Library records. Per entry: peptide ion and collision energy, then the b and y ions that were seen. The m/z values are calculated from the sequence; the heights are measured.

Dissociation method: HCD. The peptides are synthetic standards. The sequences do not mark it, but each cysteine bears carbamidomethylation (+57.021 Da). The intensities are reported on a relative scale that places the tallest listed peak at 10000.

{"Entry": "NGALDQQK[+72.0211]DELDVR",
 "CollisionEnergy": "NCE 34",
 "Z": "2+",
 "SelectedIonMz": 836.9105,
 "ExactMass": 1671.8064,
 "mzs": [172.072,175.119,243.109,274.187,356.193,389.214,471.220,502.298,599.278,631.341,746.368,927.453,946.484,1074.543,1202.601,1317.628,1430.712],
 "intensities": [3384,2949,6899,10000,503,1506,419,898,186,2256,2947,158,3792,2759,2299,4604,1849],
 "ion": ["b2+","y1+","b3+","y2+","b4+","y3+","b5+","y4+","b6+","y5+","y6+","b8+","y7+","y8+","y9+","y10+","y11+"]}

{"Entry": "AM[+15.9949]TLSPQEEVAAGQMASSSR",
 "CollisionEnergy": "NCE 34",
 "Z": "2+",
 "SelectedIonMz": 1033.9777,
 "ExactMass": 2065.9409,
 "mzs": [175.119,219.080,262.151,320.127,349.183,436.215,507.252,520.244,638.293,766.351,823.373,894.410,965.447,1064.515,1193.558,1322.600,1450.659,1547.712,1634.744,1747.828],
 "intensities": [969,3372,356,3530,567,1462,1639,547,1277,510,4282,3799,5322,2708,2761,2216,461,10000,3599,582],
 "ion": ["y1+","b2+","y2+","b3+","y3+","y4+","y5+","b5+","y6+","y7+","y8+","y9+","y10+","y11+","y12+","y13+","y14+","y15+","y16+","y17+"]}

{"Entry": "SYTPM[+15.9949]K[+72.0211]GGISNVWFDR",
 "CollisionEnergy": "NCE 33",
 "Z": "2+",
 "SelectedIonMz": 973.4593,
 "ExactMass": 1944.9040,
 "mzs": [175.119,251.103,290.146,352.150,437.214,623.294,675.844,722.362,749.361,755.356,797.888,836.405,848.412,923.437,1036.521,1093.542,1150.564,1350.680,1497.715,1594.768],
 "intensities": [4863,2656,1150,611,2426,3933,421,862,524,138,4595,1153,414,4849,1088,3225,10000,5542,467,1027],
 "ion": ["y1+","b2+","y2+","b3+","y3+","y4+","y11++","y5+","y12++","b13++","y13++","y6+","y14++","y7+","y8+","y9+","y10+","y11+","y12+","y13+"]}

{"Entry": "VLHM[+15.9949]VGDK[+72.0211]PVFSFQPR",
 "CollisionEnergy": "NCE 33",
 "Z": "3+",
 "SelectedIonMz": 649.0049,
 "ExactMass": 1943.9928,
 "mzs": [175.119,272.172,350.219,400.230,484.747,489.264,497.254,533.273,547.299,589.322,596.323,634.331,653.344,768.371,781.399,880.468,923.469,968.487,977.520,1164.608],
 "intensities": [2563,1008,941,410,771,515,1065,448,1317,416,1217,4448,375,1583,10000,2764,3691,3594,4465,279],
 "ion": ["y1+","y2+","b3+","y3+","b8++","y8++","b4+","b9++","y4+","y9++","b5+","y5+","b6+","b7+","y6+","y7+","y15++","b8+","y8+","b10+"]}

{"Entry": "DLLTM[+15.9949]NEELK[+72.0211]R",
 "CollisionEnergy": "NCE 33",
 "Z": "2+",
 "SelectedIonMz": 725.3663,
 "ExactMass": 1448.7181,
 "mzs": [175.119,229.118,342.202,488.319,617.362,638.310,746.404,860.447,1007.483,1108.530],
 "intensities": [10000,3132,660,1018,916,2068,1189,3601,1537,1871],
 "ion": ["y1+","b2+","b3+","y3+","y4+","b10++","y5+","y6+","y7+","y8+"]}

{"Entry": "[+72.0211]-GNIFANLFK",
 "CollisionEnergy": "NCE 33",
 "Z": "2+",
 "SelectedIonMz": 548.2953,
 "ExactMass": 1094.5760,
 "mzs": [130.050,147.113,244.093,261.158,294.181,357.177,407.265,504.245,521.308,592.345,739.414,852.498],
 "intensities": [3669,1444,8945,464,3408,2058,1226,467,1562,5273,10000,1114],
 "ion": ["b1+","y1+","b2+","y4++","y2+","b3+","y3+","b4+","y4+","y5+","y6+","y7+"]}

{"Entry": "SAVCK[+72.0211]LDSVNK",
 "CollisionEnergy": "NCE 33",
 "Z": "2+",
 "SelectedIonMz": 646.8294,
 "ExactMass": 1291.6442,
 "mzs": [147.113,159.076,258.145,261.156,338.187,360.224,418.175,438.245,447.256,562.283,573.777,618.292,675.367,875.483],
 "intensities": [2844,6426,3115,6260,189,1263,3362,329,5137,6255,377,170,9399,10000],
 "ion": ["y1+","b2+","b3+","y2+","y6++","y3+","b4+","y7++","y4+","y5+","b10++","b5+","y6+","y7+"]}

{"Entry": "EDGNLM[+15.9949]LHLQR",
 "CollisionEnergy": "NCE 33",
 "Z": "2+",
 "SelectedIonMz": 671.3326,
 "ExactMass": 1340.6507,
 "mzs": [175.119,245.077,302.098,303.178,333.706,407.224,416.141,416.262,463.766,520.787,529.225,549.298,553.320,606.811,666.405,676.261,789.345,813.440,926.404,926.524,1039.488,1040.567,1097.588,1167.546],
 "intensities": [7656,907,511,4973,302,1063,1418,6733,1664,644,1019,2092,10000,622,7837,456,199,4702,712,2166,606,366,814,440],
 "ion": ["y1+","b2+","b3+","y2+","y5++","y6++","b4+","y3+","y7++","y8++","b5+","y9++","y4+","y10++","y5+","b6+","b7+","y6+","b8+","y7+","b9+","y8+","y9+","b10+"]}

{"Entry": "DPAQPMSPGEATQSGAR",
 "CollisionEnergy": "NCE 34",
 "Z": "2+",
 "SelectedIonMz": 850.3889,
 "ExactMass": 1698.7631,
 "mzs": [175.119,213.087,284.124,303.178,390.210,412.183,487.239,509.235,518.268,530.755,619.316,644.801,690.353,727.308,819.396,876.417,973.470,1060.502,1191.542,1288.595,1416.654,1487.691],
 "intensities": [512,2188,3479,143,210,2006,383,151,143,164,260,238,837,140,165,403,4045,1892,795,10000,190,236],
 "ion": ["y1+","b2+","b3+","y3+","y4+","b4+","y10++","b5+","y5+","y11++","y6+","y13++","y7+","b7+","y8+","y9+","y10+","y11+","y12+","y13+","y14+","y15+"]}

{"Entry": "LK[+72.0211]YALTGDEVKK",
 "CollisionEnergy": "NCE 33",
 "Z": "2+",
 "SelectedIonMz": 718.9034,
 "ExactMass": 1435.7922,
 "mzs": [147.113,275.208,314.207,338.187,374.276,477.271,503.319,548.308,562.303,618.346,662.361,675.367,776.415,889.499,960.536,1123.599,1323.715],
 "intensities": [928,1244,6948,260,488,1660,1006,947,218,169,630,1625,3184,2695,4219,10000,390],
 "ion": ["y1+","y2+","b2+","y6++","y3+","b3+","y4+","b4+","y10++","y5+","y11++","y6+","y7+","y8+","y9+","y10+","y11+"]}

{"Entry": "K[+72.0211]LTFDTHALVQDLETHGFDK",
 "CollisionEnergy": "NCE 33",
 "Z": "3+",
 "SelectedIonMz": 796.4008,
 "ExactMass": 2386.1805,
 "mzs": [147.113,262.140,314.207,409.208,415.255,458.232,466.230,493.751,603.289,704.336,778.398,805.402,833.379,855.926,946.463,986.494,986.974,1037.497,1061.490,1094.039,1099.578,1189.548,1198.647,1288.617,1401.701,1472.738],
 "intensities": [7832,1299,8770,1000,4841,5522,8315,5166,4829,8584,1582,2496,3000,3186,4985,2131,1973,10000,4705,2510,1743,8696,2020,7114,5884,4441],
 "ion": ["y1+","y2+","b2+","y3+","b3+","b7++","y4+","b8++","y5+","y6+","b6+","y14++","y7+","y15++","y8+","b8+","y17++","y18++","y9+","y19++","b9+","y10+","b10+","y11+","y12+","y13+"]}

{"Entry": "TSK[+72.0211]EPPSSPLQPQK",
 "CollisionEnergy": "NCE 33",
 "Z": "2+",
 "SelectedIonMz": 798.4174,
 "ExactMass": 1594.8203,
 "mzs": [147.113,189.087,275.171,372.224,389.203,491.272,500.283,518.246,539.798,710.420,797.452,799.383,884.484,886.415,981.536,1078.589,1207.632,1224.611],
 "intensities": [405,111,151,3135,1997,576,224,999,4272,1312,575,99,575,188,1669,10000,602,185],
 "ion": ["y1+","b2+","y2+","y3+","b3+","y9++","y4+","b4+","y10++","y6+","y7+","b7+","y8+","b8+","y9+","y10+","y11+","b11+"]}

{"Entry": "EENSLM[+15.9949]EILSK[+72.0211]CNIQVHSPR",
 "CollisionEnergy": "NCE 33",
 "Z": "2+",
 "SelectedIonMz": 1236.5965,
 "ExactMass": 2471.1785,
 "mzs": [175.119,259.092,272.172,359.204,595.331],
 "intensities": [4172,10000,3975,6206,3481],
 "ion": ["y1+","b2+","y2+","y3+","y5+"]}

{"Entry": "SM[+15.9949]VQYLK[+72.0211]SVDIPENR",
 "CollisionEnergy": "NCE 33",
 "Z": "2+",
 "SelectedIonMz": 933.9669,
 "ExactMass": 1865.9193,
 "mzs": [175.119,235.075,289.162,334.143,418.204,462.202,515.257,625.265,628.341,738.349,743.368,842.437,929.469,938.465,1025.497,1129.585,1242.669,1405.732,1533.791,1632.859],
 "intensities": [1272,4402,2003,1720,210,1235,10000,1488,5688,660,2179,1001,5132,427,176,5020,3506,3579,1163,684],
 "ion": ["y1+","b2+","y2+","b3+","y3+","b4+","y4+","b5+","y5+","b6+","y6+","y7+","y8+","b7+","b8+","y9+","y10+","y11+","y12+","y13+"]}